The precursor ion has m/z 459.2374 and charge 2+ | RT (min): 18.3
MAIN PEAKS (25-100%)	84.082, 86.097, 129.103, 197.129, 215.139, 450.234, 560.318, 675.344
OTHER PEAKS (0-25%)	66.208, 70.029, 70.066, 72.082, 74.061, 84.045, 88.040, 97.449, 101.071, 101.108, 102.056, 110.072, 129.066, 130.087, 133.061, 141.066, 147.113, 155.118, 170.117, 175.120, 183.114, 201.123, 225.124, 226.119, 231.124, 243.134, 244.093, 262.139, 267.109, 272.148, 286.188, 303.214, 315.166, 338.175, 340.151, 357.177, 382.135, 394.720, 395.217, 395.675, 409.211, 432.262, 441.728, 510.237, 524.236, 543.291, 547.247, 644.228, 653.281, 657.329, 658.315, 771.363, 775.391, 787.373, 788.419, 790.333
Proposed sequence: ELDQERK [very high, 99%]
Mods: none
Precursor error: -1.3 ppm
Share of listed intensity explained: 74%
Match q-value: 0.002
Residues whose order the peaks leave open: none
What each peak is: {"84.045": "imm E-H2O", "84.082": "imm K-NH3", "86.097": "imm L/I", "88.040": "imm D", "101.071": "imm Q", "101.108": "imm K", "102.056": "a1", "129.103": "y1-H2O", "130.087": "y1-NH3", "147.113": "y1", "215.139": "a2", "225.124": "b2-H2O", "243.134": "b2", "244.093": "int. DQ", "272.148": "y4-NH3^2+", "286.188": "y2-NH3", "303.214": "y2", "338.175": "y5^2+", "340.151": "b3-H2O", "357.177": "int. LDQ", "394.720": "y6^2+", "432.262": "y3", "450.234": "p-H2O^2+", "543.291": "y4-NH3", "560.318": "y4", "657.329": "y5-H2O", "658.315": "y5-NH3", "675.344": "y5", "771.363": "b6", "788.419": "y6"}
Probable co-eluting peptide: KHEDFDK (2+), giving y2 262.139, y3 409.211, y4 524.236, y5 653.281, y6 790.333

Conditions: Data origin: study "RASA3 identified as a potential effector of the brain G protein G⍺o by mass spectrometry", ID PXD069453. Derived from Mus musculus. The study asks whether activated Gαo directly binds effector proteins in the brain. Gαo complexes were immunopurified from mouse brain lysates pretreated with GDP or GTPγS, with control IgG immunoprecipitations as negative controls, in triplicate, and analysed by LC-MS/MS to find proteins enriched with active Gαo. Sample conditions: material: whole brain lysate immunoprecipitate; treatment: control IgG IP; extract: gel plug in-gel tryptic digest. Proteins were proteolysed with trypsin. Run on Q Exactive Plus.